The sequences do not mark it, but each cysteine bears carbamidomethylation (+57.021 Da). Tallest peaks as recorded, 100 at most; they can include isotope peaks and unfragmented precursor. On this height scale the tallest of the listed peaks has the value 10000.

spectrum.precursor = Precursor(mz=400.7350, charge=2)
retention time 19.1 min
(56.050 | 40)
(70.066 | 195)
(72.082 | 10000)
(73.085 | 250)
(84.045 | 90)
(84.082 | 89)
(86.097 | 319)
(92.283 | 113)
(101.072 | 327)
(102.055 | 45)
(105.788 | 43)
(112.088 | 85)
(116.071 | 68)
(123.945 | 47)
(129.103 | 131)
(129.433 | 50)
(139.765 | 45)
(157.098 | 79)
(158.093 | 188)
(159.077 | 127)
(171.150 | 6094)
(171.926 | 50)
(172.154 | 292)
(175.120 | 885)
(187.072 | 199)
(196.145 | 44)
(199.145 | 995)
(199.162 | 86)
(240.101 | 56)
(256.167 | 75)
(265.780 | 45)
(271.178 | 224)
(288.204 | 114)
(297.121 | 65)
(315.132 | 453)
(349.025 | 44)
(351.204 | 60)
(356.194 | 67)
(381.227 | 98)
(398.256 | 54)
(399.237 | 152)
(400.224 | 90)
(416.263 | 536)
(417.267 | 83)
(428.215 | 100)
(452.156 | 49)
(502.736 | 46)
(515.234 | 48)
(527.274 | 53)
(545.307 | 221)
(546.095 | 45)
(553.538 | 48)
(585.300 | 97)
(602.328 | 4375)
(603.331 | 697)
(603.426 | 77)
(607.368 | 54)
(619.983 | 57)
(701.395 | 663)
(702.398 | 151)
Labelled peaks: 72.08 [immonium V]; 73.09 [immonium V isotope]; 84.05 [immonium E-H2O]; 86.10 [immonium L/I]; 101.07 [immonium Q]; 102.06 [immonium E]; 112.09 [immonium R-NH3]; 129.10 [int(VG-CO)]; 157.10 [int(VG)]; 158.09 [y1-NH3]; 159.08 [int(GE-CO)]; 171.15 [a2]; 172.15 [a2 isotope]; 175.12 [y1]; 187.07 [int(GE)]; 199.15 [b2]; 256.17 [b3]; 271.18 [y2-NH3]; 288.20 [y2]; 297.12 [int(GEQ-H2O)]; 315.13 [int(GEQ)]; 351.20 [y6^2+]; 398.26 [y3-H2O]; 416.26 [y3]; 417.27 [y3 isotope]; 428.22 [int(GEQL)]; 545.31 [y4]; 585.30 [y5-NH3]; 602.33 [y5]; 603.33 [y5 isotope]; 701.40 [y6]; 702.40 [y6 isotope]
Candidate sequences: {"VVGEQLR": "near certain"}
Calculated monoisotopic mass: 799.4552 Da; Backbone bonds with an ion: 6 of 6; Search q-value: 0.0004; Taxon: Gibberella zeae; Order not shown by the fragments: none

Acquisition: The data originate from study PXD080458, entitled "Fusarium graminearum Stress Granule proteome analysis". Sampled organism(s): Fusarium graminearum. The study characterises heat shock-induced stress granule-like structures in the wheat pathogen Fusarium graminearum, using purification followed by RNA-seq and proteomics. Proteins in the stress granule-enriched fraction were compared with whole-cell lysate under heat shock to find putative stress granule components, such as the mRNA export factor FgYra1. Sample details: extract: stress granule-enriched fraction. Cleavage enzyme: trypsin. MS/MS acquired on Q Exactive.